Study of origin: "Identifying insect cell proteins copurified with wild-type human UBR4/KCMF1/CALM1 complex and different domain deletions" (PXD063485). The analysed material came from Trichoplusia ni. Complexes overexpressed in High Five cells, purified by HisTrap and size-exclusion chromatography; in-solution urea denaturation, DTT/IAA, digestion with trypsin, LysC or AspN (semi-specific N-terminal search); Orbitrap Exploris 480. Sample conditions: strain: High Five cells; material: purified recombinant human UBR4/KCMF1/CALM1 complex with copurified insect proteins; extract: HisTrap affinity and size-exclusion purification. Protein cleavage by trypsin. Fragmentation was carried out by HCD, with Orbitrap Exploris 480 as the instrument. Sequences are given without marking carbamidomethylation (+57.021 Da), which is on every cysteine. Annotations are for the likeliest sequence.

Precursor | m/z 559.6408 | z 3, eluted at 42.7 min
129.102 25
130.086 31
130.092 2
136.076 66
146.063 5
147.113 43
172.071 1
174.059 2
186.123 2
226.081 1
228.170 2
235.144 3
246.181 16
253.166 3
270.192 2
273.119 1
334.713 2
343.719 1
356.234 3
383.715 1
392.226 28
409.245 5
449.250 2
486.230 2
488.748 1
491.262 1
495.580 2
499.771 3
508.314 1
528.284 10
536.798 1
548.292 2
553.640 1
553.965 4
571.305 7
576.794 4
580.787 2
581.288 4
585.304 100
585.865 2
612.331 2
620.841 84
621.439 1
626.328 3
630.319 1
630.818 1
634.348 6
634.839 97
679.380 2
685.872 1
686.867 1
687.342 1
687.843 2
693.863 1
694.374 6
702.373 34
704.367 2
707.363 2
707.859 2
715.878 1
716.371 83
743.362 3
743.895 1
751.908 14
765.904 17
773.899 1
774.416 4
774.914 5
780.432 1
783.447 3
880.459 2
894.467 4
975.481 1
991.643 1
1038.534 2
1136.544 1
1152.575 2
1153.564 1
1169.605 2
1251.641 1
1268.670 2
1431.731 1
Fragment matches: y1-18 at 129.102, y1-17 at 130.086, Y immonium at 136.076, y1 at 147.113, int GN at 172.071, y2-18 at 228.170, y2 at 246.181, b2-17 at 253.166, b2 at 270.192, int NTG at 273.119, b5^2 at 334.713, b6-17^2 at 383.715, b6^2 at 392.226, y3 at 409.245, b7^2 at 449.250, b8-17^2 at 491.262, b8^2 at 499.771, y4 at 508.314, b9^2 at 528.284, precursor-18^3 at 553.640, precursor-17^3 at 553.965, b10-17^2 at 576.794, b10^2 at 585.304, b11-17^2 at 626.328, b11^2 at 634.839, y6 at 679.380, y12^2 at 704.367, b12-18^2 at 707.363, b12-17^2 at 707.859, b12^2 at 716.371, b13^2 at 765.904, y13-17^2 at 773.899, y7 at 780.432, b6 at 783.447, b7-17 at 880.459, y8 at 894.467, b9-17 at 1038.534, b10-17 at 1152.575, b10 at 1169.605, b11-17 at 1251.641, b11 at 1268.670, b12 at 1431.731
Top hit: LRIREDNTGNVYVK [99%]
Mods: none
Chemical formula: C72H121N23O23
Calculated mass: 1675.9006 Da
Bond coverage: 10 of 13
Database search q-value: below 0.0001
Protein match: Kinesin-like protein KIF20B isoform X1 (LOC113499871, A0A7E5W7P1)
Protein's organism: Trichoplusia ni
Observed mass: 1675.901 Da
Order not fixed by the main ion series: L1-R2, I3-E5